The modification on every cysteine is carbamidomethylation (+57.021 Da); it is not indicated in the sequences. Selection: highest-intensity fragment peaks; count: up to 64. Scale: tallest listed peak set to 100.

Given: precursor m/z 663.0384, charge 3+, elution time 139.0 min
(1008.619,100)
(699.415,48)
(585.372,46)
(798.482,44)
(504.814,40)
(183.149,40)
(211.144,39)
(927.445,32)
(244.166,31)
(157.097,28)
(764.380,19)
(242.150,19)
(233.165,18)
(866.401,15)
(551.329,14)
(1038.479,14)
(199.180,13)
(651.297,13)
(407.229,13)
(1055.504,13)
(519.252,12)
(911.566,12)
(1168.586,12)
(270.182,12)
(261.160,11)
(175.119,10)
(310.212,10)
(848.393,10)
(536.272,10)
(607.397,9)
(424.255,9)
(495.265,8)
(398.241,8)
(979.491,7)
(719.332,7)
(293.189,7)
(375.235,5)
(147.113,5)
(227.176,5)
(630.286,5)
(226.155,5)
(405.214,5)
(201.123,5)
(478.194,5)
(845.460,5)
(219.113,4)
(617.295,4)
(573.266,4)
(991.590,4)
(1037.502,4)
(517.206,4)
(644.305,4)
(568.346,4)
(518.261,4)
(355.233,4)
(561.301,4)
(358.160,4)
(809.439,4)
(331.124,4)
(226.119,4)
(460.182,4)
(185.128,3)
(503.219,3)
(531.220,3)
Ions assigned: 1008.619 [y9] | 699.415 [y6] | 585.372 [y5] | 798.482 [y7] | 504.814 [y9 2+] | 183.149 [IP-CO internal] | 211.144 [IP internal] | 233.165 [a2] | 866.401 [b9] | 911.566 [y8] | 261.160 [b2] | 175.119 [y1] | 310.212 [PLV internal] | 848.393 [b9-H2O] | 424.255 [PLVN internal] | 979.491 [b10] | 293.189 [y5 2+] | 375.235 [y3] | 201.123 [TV internal] | 219.113 [FA internal] | 573.266 [b6-H2O] | 991.590 [y9-NH3] | 644.305 [b7-H2O] | 568.346 [y5-NH3] | 331.124 [ASGD internal]
First choice: LFASGDAFGIPLVNPLTVR (confident, 98%)
Mods: none; Precursor mass error: -0.2 ppm; Matched intensity: 58%; Bond coverage: 9 of 18; Source protein: Group XV phospholipase A2 (NEMVEDRAFT_v1g192479, A7SQQ2); Measured neutral mass: 1986.093 Da; Residues the ladder does not order: L1-F2, A3-G9, P15-L16, T17-V18

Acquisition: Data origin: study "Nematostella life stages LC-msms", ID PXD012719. This sample is of Nematostella vectensis origin. The proteins were cleaved with trypsin. Instrument: Q Exactive; fragmentation: HCD.